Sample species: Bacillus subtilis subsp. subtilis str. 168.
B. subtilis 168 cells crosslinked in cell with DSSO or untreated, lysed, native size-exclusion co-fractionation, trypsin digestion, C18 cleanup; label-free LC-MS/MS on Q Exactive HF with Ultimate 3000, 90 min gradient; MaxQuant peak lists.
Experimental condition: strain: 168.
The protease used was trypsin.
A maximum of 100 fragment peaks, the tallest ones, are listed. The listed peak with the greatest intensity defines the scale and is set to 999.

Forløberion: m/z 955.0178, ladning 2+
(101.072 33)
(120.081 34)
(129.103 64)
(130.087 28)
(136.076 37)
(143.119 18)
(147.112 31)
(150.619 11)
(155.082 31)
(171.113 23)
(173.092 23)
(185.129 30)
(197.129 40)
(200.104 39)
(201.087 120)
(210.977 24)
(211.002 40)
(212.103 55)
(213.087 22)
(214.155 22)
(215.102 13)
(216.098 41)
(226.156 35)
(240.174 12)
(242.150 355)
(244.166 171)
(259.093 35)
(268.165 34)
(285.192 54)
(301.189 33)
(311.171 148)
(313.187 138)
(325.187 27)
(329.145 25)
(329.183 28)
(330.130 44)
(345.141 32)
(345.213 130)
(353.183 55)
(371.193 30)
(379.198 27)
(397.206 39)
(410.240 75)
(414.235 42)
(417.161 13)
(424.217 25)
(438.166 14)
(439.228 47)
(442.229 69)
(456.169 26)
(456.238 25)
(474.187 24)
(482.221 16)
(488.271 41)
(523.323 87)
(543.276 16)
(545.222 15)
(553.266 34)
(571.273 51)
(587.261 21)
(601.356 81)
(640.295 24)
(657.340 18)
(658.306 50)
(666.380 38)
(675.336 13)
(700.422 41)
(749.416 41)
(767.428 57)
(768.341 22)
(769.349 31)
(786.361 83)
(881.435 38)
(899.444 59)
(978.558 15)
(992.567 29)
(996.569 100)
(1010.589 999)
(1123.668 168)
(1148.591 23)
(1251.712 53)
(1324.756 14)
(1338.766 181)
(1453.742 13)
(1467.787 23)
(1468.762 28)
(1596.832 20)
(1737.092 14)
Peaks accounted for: 147.112 -> y1, 244.166 -> y2, 345.213 -> y3, 488.271 -> y4, 601.356 -> y5, 700.422 -> y6, 1010.589 -> y9, 1123.668 -> y10, 1338.766 -> y12, 1467.787 -> y13, 1596.832 -> y14, 242.150 -> b3, 313.187 -> b4, 442.229 -> b5, 571.273 -> b6, 658.306 -> b7, 786.361 -> b8, 899.444 -> b9, 129.103 -> y1-H2O, 130.087 -> y1-NH3, 226.156 -> y2-H2O, 992.567 -> y9-H2O, 424.217 -> b5-H2O, 553.266 -> b6-H2O, 640.295 -> b7-H2O, 881.435 -> b9-H2O, 101.072 -> a2, 214.155 -> a3, 285.192 -> a4, 414.235 -> a5, 543.276 -> a6, 143.119 -> int GL-CO, 171.113 -> int GL, 173.092 -> int AE-CO, 185.129 -> int LA, 201.087 -> int AE, 212.103 -> int PN, 216.098 -> int SQ, 259.093 -> int EE, 311.171 -> int PNV, 325.187 -> int IPN, 329.183 -> int SQI, 330.130 -> int AEE, 345.141 -> int ESQ, 371.193 -> int GLAE, 410.240 -> int PNVV, 417.161 -> int AEES, 523.323 -> int PNVVL, 666.380 -> int PNVVLE[+14.0157]
ID: AGLAEESQIPNVVLE[+14.0157]TPK (fairly confident)
Mods: methylation on E15
Mass error: +0.3 ppm
Share of listed intensity explained: 78%
Bonds covered: 13 of 17
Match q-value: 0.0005
Source protein: Arginine--tRNA ligase (argS, P46906)